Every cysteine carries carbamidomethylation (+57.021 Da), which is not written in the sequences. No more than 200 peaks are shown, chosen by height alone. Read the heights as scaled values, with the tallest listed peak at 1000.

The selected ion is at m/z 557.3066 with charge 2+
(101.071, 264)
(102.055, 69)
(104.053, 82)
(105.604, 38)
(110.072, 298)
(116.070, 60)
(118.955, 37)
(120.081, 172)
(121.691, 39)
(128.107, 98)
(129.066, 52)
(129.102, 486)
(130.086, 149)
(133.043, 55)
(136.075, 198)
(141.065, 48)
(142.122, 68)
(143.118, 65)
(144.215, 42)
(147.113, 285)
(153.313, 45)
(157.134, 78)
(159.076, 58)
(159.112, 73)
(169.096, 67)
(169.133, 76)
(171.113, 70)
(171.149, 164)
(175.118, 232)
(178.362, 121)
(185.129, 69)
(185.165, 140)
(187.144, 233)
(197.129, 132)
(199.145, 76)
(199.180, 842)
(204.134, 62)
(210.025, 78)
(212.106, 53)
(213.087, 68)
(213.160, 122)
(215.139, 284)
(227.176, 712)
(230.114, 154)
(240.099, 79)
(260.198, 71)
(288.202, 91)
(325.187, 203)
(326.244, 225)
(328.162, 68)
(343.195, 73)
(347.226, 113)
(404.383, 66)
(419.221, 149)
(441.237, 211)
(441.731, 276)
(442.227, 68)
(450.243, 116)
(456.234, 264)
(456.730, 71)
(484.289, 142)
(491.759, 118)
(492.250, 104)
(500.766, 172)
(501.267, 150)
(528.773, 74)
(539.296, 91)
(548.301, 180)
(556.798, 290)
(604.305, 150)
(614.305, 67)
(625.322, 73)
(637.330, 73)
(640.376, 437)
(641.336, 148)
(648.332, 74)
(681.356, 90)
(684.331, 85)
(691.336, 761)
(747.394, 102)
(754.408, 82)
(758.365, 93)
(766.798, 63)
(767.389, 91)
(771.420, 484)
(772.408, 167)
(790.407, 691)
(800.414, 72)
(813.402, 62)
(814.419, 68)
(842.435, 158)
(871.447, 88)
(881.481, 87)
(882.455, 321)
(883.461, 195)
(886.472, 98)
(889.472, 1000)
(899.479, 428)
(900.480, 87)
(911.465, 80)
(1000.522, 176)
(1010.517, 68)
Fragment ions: 147.113 [y1+] | 260.198 [y2+] | 347.226 [y3+] | 484.289 [y4+] | 640.376 [y6+] | 771.420 [y7+] | 899.479 [y8+] | 450.243 [y8++] | 1000.522 [y9+] | 500.766 [y9++] | 215.139 [b2+] | 343.195 [b3+] | 767.389 [b7+] | 129.102 [y1-H2O+] | 130.086 [y1-NH3+] | 882.455 [y8-NH3+] | 441.237 [y8-H2O++] | 441.731 [y8-NH3++] | 491.759 [y9-H2O++] | 492.250 [y9-NH3++] | 197.129 [b2-H2O+] | 325.187 [b3-H2O+] | 187.144 [a2+] | 548.301 [precursor-H2O++] | 101.071 [imm Q] | 104.053 [imm M] | 110.072 [imm H] | 501.267 [y9++ 13C] | 883.461 [y8-NH3+ 13C] | 900.480 [y8+ 13C]
Top hit: LTQMGVHSLK (near certain)
Mods: none
Elemental formula: C48H84N14O14S
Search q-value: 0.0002
Species: Vibrio cholerae
Observed mass: 1112.599 Da
Order taken from the database: G5-V6

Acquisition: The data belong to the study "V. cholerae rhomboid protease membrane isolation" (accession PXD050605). Sample organism: Vibrio cholerae O1 biovar El Tor str. N16961. Membrane fractions of Vibrio cholerae wild type, a glpG deletion mutant and an rssP insertion mutant were compared by label-free proteomics. The aim was to find proteins that need the rhomboid proteases GlpG or RssP for membrane localization. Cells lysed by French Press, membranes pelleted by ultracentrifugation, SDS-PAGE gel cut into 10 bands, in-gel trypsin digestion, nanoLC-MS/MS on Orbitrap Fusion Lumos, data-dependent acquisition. Sample details: strain: N16961; material: membrane fraction; fraction: gel band 10. The digestion used trypsin. The experiment used Orbitrap Fusion Lumos as its mass spectrometer.